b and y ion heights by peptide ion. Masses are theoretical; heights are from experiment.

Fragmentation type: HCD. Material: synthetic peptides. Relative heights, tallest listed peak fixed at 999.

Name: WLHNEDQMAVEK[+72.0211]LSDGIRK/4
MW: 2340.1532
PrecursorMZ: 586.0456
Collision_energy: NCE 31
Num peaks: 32
147.1128 999 y1
237.1634 52 y4²⁺
303.2139 68 y2
338.1928 101 y6²⁺
394.7349 42 y7²⁺
398.1747 392 b6²⁺
406.2347 43 y10³⁺
437.2296 134 b3
462.2039 295 b7²⁺
473.3195 348 y4
494.7929 247 y8²⁺
559.3142 241 y9²⁺
563.2427 56 b9²⁺
588.3464 301 y5
608.8484 373 y10²⁺
644.3670 952 y11²⁺
675.3784 614 y6
680.3151 96 b5
680.3228 96 b17³⁺
709.8872 210 y12²⁺
732.3565 56 b18³⁺
773.9165 18 y13²⁺
788.4625 357 y7
795.3420 247 b6
831.4300 74 y14²⁺
877.4143 51 b14²⁺
923.4006 357 b7
952.9727 20 y16²⁺
988.5786 184 y8
1117.6212 161 y9
1125.4781 62 b9
1216.6896 40 y10

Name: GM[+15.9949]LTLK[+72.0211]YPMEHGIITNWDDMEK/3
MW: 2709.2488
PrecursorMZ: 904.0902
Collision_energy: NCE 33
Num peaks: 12
147.1128 999 y1
276.1554 499 y2
407.1959 898 y3
412.1682 268 y6²⁺
522.2228 872 y4
637.2498 539 y5
729.8377 387 y12²⁺
823.3291 294 y6
937.3720 350 y7
1038.4197 382 y8
1264.5878 148 y10
1458.6682 195 y12

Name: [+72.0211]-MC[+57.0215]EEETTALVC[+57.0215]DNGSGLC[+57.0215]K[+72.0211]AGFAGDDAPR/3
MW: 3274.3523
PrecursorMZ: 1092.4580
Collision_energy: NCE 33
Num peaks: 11
175.1190 212 y1
272.1717 409 y2
343.2088 734 y3
458.2358 492 y4
630.2842 517 y6
701.3213 436 y7
825.8807 67 y16²⁺
848.3897 139 y8
905.4112 999 y9
976.4483 640 y10
1176.5643 128 y11

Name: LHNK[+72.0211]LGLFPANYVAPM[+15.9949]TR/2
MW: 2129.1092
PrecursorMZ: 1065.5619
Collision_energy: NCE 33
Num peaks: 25
175.1190 108 y1
251.1503 999 b2
365.1932 426 b3
520.2548 187 y4
565.3093 603 b4
591.2919 134 y5
678.3933 242 b5
690.3604 35 y6
735.4148 259 b6
848.4988 307 b7
853.4236 39 y7
883.4689 47 y15²⁺
967.4666 25 y8
995.5673 211 b8
1009.0198 40 y17²⁺
1135.5564 507 y10
1277.7001 29 b11
1282.6249 242 y11
1395.7090 69 y12
1440.7634 34 b12
1452.7303 267 y13
1539.8318 25 b13
1565.8145 108 y14
1765.9305 25 y15
1879.9735 39 y16

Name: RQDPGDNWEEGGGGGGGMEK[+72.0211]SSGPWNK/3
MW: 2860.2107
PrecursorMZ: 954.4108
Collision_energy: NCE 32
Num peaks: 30
147.1128 178 y1
261.1557 509 y2
285.1670 171 b2
392.1726 17 b7²⁺
400.1939 999 b3
447.2350 43 y3
488.2484 76 y8²⁺
497.2467 26 b4
544.2878 189 y4
549.7336 48 b9²⁺
554.2681 119 b5
601.3093 433 y5
614.2549 38 b10²⁺
618.2899 24 y10²⁺
669.2951 184 b6
671.2764 49 b12²⁺
688.3413 437 y6
699.7871 25 b13²⁺
703.8221 14 y13²⁺
775.3734 845 y7
783.3380 340 b7
813.8300 63 b17²⁺
817.8650 20 y17²⁺
882.3863 75 y18²⁺
943.8716 60 b19²⁺
969.4173 267 b8
975.4894 86 y8
1098.4600 60 b9
1104.5320 19 y9
1292.5940 12 y11